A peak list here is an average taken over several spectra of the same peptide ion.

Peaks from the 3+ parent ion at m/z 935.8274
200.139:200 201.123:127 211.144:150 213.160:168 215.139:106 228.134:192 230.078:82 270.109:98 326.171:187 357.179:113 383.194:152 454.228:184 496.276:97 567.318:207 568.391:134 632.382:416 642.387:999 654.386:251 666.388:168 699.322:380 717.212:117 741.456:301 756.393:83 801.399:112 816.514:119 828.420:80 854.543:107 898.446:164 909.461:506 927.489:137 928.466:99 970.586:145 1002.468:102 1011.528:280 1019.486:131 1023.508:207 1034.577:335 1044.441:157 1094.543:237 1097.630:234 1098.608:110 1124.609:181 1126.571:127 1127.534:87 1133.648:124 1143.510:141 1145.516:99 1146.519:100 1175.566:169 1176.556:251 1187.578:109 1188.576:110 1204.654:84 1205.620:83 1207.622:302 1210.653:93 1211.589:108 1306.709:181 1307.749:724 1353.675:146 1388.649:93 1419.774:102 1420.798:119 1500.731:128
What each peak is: y5 632.382, y7 816.514, y9 1034.577, y10 1133.648, y10²⁺ 567.318, y11 1204.654, b2 228.134, b8 898.446, b9 1011.528, b10 1124.609, b12 1353.675, b13 1500.731, b14²⁺ 801.399, y5-CH4SO 568.391, y9-CH4SO 970.586, b15-NH3²⁺ 828.420, a2 200.139
Candidate sequences:
1) NLGFSHLEIINDFTAVSMAIPM[Oxidation]LKK: high
Modified residues: oxidation on M22 | Molecular formula: C127H205N31O36S2 | Calculated mass: 2804.4605 Da

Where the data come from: Organism: Escherichia coli. Fragmentation technique: HCD.